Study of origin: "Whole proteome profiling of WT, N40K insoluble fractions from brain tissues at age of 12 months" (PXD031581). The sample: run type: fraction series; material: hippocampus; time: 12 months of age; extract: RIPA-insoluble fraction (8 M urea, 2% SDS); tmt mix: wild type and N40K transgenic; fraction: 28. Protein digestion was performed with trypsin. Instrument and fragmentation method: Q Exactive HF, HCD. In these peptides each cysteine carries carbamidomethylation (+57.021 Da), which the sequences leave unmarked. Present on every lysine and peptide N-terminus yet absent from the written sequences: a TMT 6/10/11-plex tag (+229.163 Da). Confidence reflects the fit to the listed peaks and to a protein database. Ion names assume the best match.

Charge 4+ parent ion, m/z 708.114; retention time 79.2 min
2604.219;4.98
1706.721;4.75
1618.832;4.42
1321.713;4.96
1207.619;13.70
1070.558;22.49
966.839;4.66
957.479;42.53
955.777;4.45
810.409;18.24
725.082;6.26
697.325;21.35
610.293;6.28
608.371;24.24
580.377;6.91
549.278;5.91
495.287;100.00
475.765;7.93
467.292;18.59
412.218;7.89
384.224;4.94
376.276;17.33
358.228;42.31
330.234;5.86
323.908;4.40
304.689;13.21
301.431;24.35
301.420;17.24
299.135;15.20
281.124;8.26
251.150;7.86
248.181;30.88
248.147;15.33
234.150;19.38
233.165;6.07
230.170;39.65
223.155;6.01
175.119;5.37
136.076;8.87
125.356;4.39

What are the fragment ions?
immonium Y (136.076); y1 (175.119); internal HI-CO (223.155); intact tag (230.170); b2++ (248.147); internal HI (251.150); internal NPS-H2O (281.124); internal NPS (299.135); b3++ (304.689); a1 (330.234); b1 (358.228); internal PSNL (412.218); a2 (467.292); b6++ (475.765); b2 (495.287); b7++ (549.278); a3 (580.377); b3 (608.371); y5 (610.293); y6 (697.325); y7 (810.409); y8 (957.479); y9 (1070.558); y10 (1207.619); y14 (1618.832)

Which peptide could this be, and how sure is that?
#1 QHILNDM(ox)NPSNLHLFISAYNSR [0.99]

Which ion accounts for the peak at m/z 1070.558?
Peak at m/z 1070.558, assigned y9: the last 9 residues (LFISAYNSR), charge 1+.

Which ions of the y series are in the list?
y1, y5, y6, y7, y8, y9, y10 and y14.